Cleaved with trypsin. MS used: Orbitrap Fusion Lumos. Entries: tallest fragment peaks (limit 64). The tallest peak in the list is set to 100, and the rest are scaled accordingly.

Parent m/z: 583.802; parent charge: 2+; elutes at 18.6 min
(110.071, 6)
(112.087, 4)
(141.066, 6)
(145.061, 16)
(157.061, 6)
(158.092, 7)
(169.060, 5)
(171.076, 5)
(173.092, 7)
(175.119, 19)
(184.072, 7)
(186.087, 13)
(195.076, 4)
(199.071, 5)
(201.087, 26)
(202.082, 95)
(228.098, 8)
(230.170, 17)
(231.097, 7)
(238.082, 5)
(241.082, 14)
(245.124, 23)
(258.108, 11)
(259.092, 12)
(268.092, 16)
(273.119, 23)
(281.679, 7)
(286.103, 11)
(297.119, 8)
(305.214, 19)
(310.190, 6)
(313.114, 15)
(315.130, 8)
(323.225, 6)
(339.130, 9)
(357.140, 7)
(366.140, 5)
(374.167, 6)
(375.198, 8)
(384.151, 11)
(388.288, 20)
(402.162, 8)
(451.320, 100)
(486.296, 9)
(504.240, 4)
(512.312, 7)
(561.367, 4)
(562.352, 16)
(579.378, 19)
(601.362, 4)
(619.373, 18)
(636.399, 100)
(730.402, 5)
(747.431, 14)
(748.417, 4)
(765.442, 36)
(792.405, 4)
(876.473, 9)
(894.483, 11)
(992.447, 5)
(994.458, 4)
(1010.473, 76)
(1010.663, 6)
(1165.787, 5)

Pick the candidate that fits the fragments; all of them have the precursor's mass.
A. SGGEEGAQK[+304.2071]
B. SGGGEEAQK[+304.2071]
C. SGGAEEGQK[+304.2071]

Answer: C
Matched fragment ions of the b and y series: 4 for A, 4 for B and 9 for C.

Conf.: very high, 99%
Peaks accounted for: {"b2": 145.061, "int. GQ-28": 158.092, "int. AE-28": 173.092, "b3-18": 184.072, "int. GQ": 186.087, "int. AE": 201.087, "b3": 202.082, "int. EE-28": 231.097, "int. EE-18": 241.082, "a4": 245.124, "int. GAE": 258.108, "int. EE": 259.092, "b4": 273.119, "int. EGQ-18": 297.119, "tag ion": 305.214, "int. EGQ": 315.130, "a5": 374.167, "b5-18": 384.151, "b5": 402.162, "y1": 451.320, "y2-18": 561.367, "y2-17": 562.352, "y2": 579.378, "y3-17": 619.373, "y3": 636.399, "y4-18": 747.431, "y4-17": 748.417, "y4": 765.442, "y5-18": 876.473, "y5": 894.483}